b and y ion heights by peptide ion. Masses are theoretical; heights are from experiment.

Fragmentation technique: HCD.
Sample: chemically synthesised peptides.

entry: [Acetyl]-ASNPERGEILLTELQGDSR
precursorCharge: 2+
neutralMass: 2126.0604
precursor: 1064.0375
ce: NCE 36
       idx        m/z   Relative Annotation
         1    175.119         11         y1
         2    201.087          2         b2
         3    262.151        100         y2
         4    315.130          4         b3
         5    377.178          2         y3
         6    412.183          1         b4
         7    434.199          5         y4
         8    498.741          2       b9++
         9    555.283          2      b10++
        10    562.258          5         y5
        11    675.342         15         y6
        12    697.326          6         b6
        13    793.928         10      y14++
        14    804.385          4         y7
        15    883.390         11         b8
        16    905.432          9         y8
        17    906.976          7      y16++
        18    996.474         10         b9
        19   1007.514          1      y18++
        20   1018.516         10         y9
        21   1109.559          9        b10
        22   1131.600         10        y10
        23   1222.643          6        b11
        24   1244.684          8        y11
        25   1323.690          3        b12
        26   1373.727          2        y12
        27   1430.749         12        y13
        28   1452.733          8        b13
        29   1565.817          2        b14
        30   1865.924          9        b17

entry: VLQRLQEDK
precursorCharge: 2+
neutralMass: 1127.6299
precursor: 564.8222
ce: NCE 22
       idx        m/z   Relative Annotation
         1    147.113         38         y1
         2    213.160         13         b2
         3    262.140         90         y2
         4    391.182         12         y3
         5    458.746         13       y7++
         6    491.769         11       b8++
         7    497.319          6         b4
         8    515.288         20       y8++
         9    519.241          9         y4
        10    610.404         10         b5
        11    632.325          6         y5
        12    738.462         22         b6
        13    867.505        100         b7
        14    916.485         21         y7
        15    982.532         58         b8

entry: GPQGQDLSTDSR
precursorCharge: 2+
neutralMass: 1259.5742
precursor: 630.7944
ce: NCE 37
       idx        m/z   Relative Annotation
         1    155.081         27         b2
         2    175.119          9         y1
         3    262.151        100         y2
         4    283.140         11         b3
         5    340.162          7         b4
         6    377.178          6         y3
         7    468.220          2         b5
         8    478.226          8         y4
         9    565.258         32         y5
        10    583.247          2         b6
        11    602.284          4      y11++
        12    678.342         47         y6
        13    793.369         35         y7
        14    921.427         14         y8
        15    978.449         74         y9
        16   1106.507         15        y10

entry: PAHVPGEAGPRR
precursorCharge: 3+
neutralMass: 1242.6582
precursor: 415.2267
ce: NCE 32
       idx        m/z   Relative Annotation
         1    169.097          2         b2
         2    175.119          6         y1
         3    278.669         13       y5++
         4    306.156         10         b3
         5    371.701          2       y7++
         6    405.224          3         b4
         7    420.228        100       y8++
         8    469.762         27       y9++
         9    485.294          1         y4
        10    538.291          6      y10++
        11    556.331          2         y5
        12    573.810          7      y11++
        13    742.395          2         y7
        14    839.448          9         y8